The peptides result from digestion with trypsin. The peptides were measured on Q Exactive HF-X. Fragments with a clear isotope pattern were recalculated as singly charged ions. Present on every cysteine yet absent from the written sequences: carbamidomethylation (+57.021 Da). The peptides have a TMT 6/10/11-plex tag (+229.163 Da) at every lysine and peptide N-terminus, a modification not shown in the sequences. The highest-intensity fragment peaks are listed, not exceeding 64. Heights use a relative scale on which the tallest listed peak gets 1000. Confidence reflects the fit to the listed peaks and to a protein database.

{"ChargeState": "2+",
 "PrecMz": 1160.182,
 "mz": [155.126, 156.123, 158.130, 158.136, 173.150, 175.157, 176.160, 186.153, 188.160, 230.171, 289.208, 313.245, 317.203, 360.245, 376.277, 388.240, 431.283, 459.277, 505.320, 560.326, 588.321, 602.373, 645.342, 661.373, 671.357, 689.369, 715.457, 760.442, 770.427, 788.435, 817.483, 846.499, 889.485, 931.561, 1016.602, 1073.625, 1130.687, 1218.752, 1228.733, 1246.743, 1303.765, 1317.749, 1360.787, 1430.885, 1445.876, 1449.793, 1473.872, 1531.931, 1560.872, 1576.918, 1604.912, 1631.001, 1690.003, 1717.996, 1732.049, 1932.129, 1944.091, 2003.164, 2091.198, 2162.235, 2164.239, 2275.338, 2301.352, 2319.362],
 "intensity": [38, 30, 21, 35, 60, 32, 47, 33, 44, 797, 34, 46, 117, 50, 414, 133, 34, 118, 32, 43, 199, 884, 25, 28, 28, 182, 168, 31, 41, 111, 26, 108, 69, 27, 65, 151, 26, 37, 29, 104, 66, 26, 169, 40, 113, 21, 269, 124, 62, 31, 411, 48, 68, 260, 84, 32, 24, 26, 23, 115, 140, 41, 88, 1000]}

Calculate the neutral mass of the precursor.
2318.349 Da = 2 × (m/z − 1.00728).

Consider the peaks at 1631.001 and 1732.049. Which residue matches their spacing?
The distance between the peaks is 101.048, which fits the residue mass of threonine (T), 101.048.

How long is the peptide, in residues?
It contains 16 residues.

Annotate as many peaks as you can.
230.17 whole tag, 289.21 a1, 317.20 b1, 360.25 a2, 376.28 y1, 388.24 b2, 431.28 a3, 459.28 b3, 505.32 y2, 560.33 a4, 588.32 b4, 602.37 y3, 661.37 a5, 671.36 b5-H2O, 689.37 b5, 715.46 y4, 760.44 a6, 770.43 b6-H2O, 788.44 b6, 846.50 y5, 889.49 b7, 1016.60 y7, 1073.63 y8, 1218.75 a8, 1228.73 b8-H2O, 1246.74 b8, 1303.77 b9, 1360.79 b10, 1430.89 y9, 1445.88 a11, 1473.87 b11, 1531.93 y10, 1576.92 a12, 1604.91 b12, 1631.00 y11, 1690.00 a13, 1718.00 b13, 1732.05 y12, 1932.13 y14, 1944.09 b15, 2003.16 y15, 2319.36 parent

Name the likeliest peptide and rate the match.
SAAETVTKGGIMLPEK
Certainty: 99%

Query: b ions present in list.
b1, b2, b3, b4, b5, b6, b7, b8, b9, b10, b11, b12, b13 and b15.

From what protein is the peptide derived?
10 kDa heat shock protein, mitochondrial (HSPE1, P61604), residues 21 to 36.